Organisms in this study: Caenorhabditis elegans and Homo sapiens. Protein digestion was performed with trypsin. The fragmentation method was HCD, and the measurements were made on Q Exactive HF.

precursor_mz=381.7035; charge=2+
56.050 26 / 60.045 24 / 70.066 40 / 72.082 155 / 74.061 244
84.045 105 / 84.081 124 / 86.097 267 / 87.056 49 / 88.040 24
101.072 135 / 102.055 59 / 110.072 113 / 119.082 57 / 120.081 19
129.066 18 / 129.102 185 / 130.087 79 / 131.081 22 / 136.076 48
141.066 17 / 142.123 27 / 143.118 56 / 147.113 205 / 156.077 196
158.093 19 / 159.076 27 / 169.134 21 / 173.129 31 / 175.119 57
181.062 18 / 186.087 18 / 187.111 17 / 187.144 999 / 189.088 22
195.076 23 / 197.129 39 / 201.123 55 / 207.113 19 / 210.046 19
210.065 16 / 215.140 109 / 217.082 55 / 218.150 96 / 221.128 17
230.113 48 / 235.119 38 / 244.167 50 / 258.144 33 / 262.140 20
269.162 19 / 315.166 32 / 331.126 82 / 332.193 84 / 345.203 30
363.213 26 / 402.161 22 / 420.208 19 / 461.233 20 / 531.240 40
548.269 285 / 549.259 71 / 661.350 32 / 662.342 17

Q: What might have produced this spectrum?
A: TLSENAK, high, 99%

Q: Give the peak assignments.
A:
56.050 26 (n/a) / 60.045 24 (S immonium) / 70.066 40 (n/a) / 72.082 155 (n/a) / 74.061 244 (a1)
84.045 105 (E-H2O immonium) / 84.081 124 (K-NH3 immonium) / 86.097 267 (L/I immonium) / 87.056 49 (N immonium) / 88.040 24 (n/a)
101.072 135 (n/a) / 102.055 59 (E immonium) / 110.072 113 (n/a) / 119.082 57 (n/a) / 120.081 19 (n/a)
129.066 18 (n/a) / 129.102 185 (y1-H2O) / 130.087 79 (y1-NH3) / 131.081 22 (n/a) / 136.076 48 (n/a)
141.066 17 (n/a) / 142.123 27 (n/a) / 143.118 56 (n/a) / 147.113 205 (y1) / 156.077 196 (n/a)
158.093 19 (int. NA-CO) / 159.076 27 (n/a) / 169.134 21 (n/a) / 173.129 31 (n/a) / 175.119 57 (n/a)
181.062 18 (n/a) / 186.087 18 (int. NA) / 187.111 17 (n/a) / 187.144 999 (a2) / 189.088 22 (int. SE-CO)
195.076 23 (n/a) / 197.129 39 (b2-H2O) / 201.123 55 (y2-NH3) / 207.113 19 (n/a) / 210.046 19 (n/a)
210.065 16 (n/a) / 215.140 109 (b2) / 217.082 55 (int. SE) / 218.150 96 (y2) / 221.128 17 (n/a)
230.113 48 (n/a) / 235.119 38 (n/a) / 244.167 50 (n/a) / 258.144 33 (n/a) / 262.140 20 (n/a)
269.162 19 (n/a) / 315.166 32 (y3-NH3) / 331.126 82 (int. SEN) / 332.193 84 (y3) / 345.203 30 (n/a)
363.213 26 (n/a) / 402.161 22 (int. SENA) / 420.208 19 (n/a) / 461.233 20 (y4) / 531.240 40 (y5-NH3)
548.269 285 (y5) / 549.259 71 (n/a) / 661.350 32 (y6) / 662.342 17 (n/a)

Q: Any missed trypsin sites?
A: Count: 0.

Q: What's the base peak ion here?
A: The signal at m/z 187.144 is annotated a2: the first 2 residues (TL), charge 1+, minus CO.

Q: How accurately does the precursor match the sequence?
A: The error is +0.7 ppm, given a calculated m/z of 381.7032.